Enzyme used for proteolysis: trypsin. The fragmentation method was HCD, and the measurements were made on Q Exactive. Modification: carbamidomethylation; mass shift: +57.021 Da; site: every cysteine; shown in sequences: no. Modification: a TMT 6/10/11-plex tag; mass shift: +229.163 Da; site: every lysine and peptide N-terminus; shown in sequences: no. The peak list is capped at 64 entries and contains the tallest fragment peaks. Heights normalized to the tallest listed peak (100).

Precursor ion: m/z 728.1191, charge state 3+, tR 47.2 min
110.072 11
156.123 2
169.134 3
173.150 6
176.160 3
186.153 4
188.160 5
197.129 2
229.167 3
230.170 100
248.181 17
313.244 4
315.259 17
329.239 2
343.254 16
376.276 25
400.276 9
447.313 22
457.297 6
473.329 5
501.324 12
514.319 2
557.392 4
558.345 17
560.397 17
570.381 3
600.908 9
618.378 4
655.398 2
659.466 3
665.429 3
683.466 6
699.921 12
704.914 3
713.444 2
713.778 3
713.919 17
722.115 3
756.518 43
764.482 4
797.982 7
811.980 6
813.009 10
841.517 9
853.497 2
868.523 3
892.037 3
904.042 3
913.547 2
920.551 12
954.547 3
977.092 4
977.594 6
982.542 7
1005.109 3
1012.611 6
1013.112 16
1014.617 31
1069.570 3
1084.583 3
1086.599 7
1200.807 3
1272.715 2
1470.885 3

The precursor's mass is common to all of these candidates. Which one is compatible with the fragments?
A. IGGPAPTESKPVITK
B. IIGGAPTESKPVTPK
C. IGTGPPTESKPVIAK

Option: C; peptide: IGTGPPTESKPVIAK.

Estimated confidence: 0.99
Identified fragments: 169.134 int(PV-CO); 197.129 int(PV); 230.170 intact tag; 315.259 a1; 343.254 b1; 376.276 y1; 400.276 b2; 447.313 y2; 473.329 a3; 501.324 b3; 557.392 y6^2+; 558.345 b4; 560.397 y3; 600.908 y7^2+; 655.398 b5; 659.466 y4; 665.429 y8^2+; 704.914 b10-H2O^2+; 713.919 b10^2+; 722.115 parent-H2O^3+; 756.518 y5; 764.482 y10^2+; 811.980 b12^2+; 813.009 y11^2+; 841.517 y12^2+; 853.497 b7; 868.523 b13^2+; 892.037 y13^2+; 904.042 b14^2+; 920.551 y14^2+; 954.547 a8; 982.542 b8; 1069.570 b9; 1200.807 y7